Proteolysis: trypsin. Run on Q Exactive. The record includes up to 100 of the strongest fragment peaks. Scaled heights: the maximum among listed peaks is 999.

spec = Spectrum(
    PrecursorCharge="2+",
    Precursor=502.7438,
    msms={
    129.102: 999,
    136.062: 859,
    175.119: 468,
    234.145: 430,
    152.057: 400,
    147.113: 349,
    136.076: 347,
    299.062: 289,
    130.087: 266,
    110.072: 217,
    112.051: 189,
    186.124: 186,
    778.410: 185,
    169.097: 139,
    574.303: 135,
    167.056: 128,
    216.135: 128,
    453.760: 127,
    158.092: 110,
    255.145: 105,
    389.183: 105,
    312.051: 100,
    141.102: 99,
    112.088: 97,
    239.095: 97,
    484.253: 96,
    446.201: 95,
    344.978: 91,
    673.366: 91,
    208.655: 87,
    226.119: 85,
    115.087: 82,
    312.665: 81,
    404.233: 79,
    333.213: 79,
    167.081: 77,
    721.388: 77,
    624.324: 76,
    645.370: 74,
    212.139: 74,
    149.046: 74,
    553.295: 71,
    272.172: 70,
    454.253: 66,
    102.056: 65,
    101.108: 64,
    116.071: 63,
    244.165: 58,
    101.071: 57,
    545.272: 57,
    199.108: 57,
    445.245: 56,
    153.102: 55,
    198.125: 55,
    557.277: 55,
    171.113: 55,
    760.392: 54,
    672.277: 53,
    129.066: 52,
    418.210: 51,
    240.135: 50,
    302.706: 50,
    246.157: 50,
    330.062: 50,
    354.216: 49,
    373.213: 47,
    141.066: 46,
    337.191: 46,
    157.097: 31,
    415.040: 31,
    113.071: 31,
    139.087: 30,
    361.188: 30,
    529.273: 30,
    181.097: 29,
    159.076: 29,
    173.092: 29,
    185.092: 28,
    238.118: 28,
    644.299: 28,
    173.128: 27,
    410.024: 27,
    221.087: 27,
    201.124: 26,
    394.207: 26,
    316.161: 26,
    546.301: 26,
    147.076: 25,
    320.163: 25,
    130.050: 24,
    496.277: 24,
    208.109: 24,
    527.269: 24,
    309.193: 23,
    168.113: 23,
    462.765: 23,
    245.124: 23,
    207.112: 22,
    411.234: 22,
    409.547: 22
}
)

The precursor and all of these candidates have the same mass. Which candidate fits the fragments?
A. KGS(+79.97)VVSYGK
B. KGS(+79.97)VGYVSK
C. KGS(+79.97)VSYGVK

(B)
Ion types: b and y; matched: 3 for A, 7 for B and 3 for C.

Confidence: 0.99
Peak labels: 147.113 = y1; 234.145 = y2; 333.213 = y3; 496.277 = y4; 553.295 = y5; 186.124 = b2; 672.277 = b6; 129.102 = y1-H2O; 130.087 = y1-NH3; 216.135 = y2-H2O; 721.388 = y7-H3PO4; 778.410 = y8-H3PO4; 168.113 = b2-H2O; 169.097 = b2-NH3; 255.145 = b3-H3PO4; 354.216 = b4-H3PO4; 411.234 = b5-H3PO4; 574.303 = b6-H3PO4; 673.366 = b7-H3PO4; 337.191 = b7-H3PO4 2+; 760.392 = b8-H3PO4; 101.108 = a1; 453.760 = p-H3PO4 2+; 320.163 = int VGY; 136.076 = imm Y